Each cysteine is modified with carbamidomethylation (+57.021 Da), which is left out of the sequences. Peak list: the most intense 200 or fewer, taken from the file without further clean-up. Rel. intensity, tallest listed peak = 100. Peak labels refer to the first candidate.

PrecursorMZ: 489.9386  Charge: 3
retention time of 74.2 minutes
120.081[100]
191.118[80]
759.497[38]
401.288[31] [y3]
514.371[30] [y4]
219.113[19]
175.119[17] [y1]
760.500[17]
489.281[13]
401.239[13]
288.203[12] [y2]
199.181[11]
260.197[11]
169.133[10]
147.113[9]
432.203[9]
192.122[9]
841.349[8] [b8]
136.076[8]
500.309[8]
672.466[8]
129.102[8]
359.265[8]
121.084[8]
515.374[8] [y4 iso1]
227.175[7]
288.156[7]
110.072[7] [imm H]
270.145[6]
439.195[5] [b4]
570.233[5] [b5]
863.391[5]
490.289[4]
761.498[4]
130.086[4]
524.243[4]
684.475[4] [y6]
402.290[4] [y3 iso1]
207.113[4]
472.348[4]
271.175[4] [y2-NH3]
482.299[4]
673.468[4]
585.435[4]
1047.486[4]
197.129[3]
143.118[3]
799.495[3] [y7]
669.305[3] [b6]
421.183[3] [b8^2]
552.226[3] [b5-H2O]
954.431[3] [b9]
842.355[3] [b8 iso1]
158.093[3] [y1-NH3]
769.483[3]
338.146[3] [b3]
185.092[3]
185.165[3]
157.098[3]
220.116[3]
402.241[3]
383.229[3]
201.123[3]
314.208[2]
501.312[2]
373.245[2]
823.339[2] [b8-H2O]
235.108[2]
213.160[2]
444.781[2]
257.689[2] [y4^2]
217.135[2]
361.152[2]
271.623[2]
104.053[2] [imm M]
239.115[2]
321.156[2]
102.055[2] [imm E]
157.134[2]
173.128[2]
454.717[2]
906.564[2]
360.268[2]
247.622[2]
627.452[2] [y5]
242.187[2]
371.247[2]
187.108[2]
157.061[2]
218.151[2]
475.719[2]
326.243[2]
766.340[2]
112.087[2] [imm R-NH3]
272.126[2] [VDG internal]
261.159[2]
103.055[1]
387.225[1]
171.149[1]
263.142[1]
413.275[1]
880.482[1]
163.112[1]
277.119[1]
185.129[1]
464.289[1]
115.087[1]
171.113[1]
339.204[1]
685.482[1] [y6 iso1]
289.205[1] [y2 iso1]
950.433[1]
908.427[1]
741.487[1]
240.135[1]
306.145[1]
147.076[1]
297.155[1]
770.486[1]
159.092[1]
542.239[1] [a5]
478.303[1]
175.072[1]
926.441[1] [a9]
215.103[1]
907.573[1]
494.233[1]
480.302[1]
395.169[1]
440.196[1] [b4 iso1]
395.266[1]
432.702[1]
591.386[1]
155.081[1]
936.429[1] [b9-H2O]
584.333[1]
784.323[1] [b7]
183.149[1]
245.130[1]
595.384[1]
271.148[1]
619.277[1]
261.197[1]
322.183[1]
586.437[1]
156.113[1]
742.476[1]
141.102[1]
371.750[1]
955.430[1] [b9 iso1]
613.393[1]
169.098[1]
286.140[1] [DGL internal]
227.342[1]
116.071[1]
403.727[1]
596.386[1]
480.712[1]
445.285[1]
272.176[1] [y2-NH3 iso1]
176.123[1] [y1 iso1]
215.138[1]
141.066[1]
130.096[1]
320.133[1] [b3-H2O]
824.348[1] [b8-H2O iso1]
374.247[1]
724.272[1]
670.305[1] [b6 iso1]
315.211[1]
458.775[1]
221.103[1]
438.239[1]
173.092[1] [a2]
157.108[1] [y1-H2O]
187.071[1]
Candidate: AEHTMVDGLILLR
Estimated confidence: 70%
Also possible: AEHTMVDGLLLLR (30%)
Neutral mass: 1466.794 Da
Probably mixed in: AFSSLLVLK (2+), giving y1 147.113; b2 219.113; y2 260.197; b3 306.145; y3 359.265; y4 472.348; y5 585.435; y6 672.466; y7 759.497; y8 906.564

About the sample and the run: Taxon: Myxococcus xanthus DK 1622. The sample: strain: DK1622 derivative. Digestion enzyme: trypsin. Instrument of acquisition: Q Exactive.